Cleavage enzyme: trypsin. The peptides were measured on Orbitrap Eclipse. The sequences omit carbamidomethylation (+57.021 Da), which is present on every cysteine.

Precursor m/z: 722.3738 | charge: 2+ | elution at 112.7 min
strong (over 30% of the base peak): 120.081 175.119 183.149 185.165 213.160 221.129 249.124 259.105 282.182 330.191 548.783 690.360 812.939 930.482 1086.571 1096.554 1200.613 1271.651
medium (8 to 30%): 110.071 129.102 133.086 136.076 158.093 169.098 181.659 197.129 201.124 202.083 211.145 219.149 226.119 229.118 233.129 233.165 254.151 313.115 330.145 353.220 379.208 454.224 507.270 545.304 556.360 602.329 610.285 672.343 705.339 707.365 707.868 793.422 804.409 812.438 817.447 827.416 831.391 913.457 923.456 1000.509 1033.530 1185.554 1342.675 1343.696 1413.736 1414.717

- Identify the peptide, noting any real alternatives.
  TFVPATHPAFAER
Probability correct: 99%
Alternatives: none

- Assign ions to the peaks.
  175.12 [y1], 690.36 [y6], 827.42 [y7], 1096.55 [y10], 548.78 [y10^2+], 249.12 [b2], 158.09 [y1-17], 672.34 [y6-18], 221.13 [a2], 110.07 [Imm-H], 120.08 [Imm-F]
Probably co-isolated: VISNGAPLAAANGVHTFATTPR, charge 3, m/z 722.39; its peaks: 213.16 [b2], 545.30 [y5], 793.42 [y7], 930.48 [y8], 1086.57 [y10], 1200.61 [y11], 1271.65 [y12]